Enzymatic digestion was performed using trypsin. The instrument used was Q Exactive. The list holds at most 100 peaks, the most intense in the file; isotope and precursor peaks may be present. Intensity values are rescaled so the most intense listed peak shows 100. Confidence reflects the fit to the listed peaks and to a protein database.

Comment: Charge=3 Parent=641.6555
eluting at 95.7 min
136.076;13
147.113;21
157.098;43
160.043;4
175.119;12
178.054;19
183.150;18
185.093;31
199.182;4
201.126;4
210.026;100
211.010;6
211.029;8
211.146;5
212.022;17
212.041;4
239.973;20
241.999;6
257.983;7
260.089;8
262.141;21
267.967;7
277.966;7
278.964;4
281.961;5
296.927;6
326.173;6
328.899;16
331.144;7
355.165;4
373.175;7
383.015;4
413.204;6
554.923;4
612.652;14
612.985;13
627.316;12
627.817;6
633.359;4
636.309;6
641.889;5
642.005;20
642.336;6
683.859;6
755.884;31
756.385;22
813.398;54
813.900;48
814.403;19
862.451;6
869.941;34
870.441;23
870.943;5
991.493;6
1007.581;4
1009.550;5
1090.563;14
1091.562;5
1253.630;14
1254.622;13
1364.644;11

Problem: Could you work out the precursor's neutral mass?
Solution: Neutral mass: 1921.945 Da; formula: (m/z − 1.00728) × 3.

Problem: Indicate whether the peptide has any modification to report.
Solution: No, nothing to report.

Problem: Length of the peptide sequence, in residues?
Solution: 17 amino acid residues.

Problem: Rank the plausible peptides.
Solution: SPIDGSIYVERPFAEDK 99%

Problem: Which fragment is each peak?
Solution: imm Y at 136.076, y1 at 147.113, a2 at 157.098, PI-CO internal at 183.150, b2 at 185.093, SI internal at 201.126, PI internal at 211.146, DGS internal at 260.089, y2 at 262.141, PID internal at 326.173, y3-H2O at 373.175, b4 at 413.204, y16 3+ at 612.652, y16 3+ isotope at 612.985, y10 2+ at 627.316, y10 2+ isotope at 627.817, y11 2+ at 683.859, y13 2+ at 755.884, y13 2+ isotope at 756.385, y14 2+ at 813.398, y14 2+ isotope at 813.900, y14 2+ 2nd isotope at 814.403, y7 at 862.451, y15 2+ at 869.941, y15 2+ isotope at 870.441, y15 2+ 2nd isotope at 870.943, y8 at 991.493, y9 at 1090.563, y9 isotope at 1091.562, y10 at 1253.630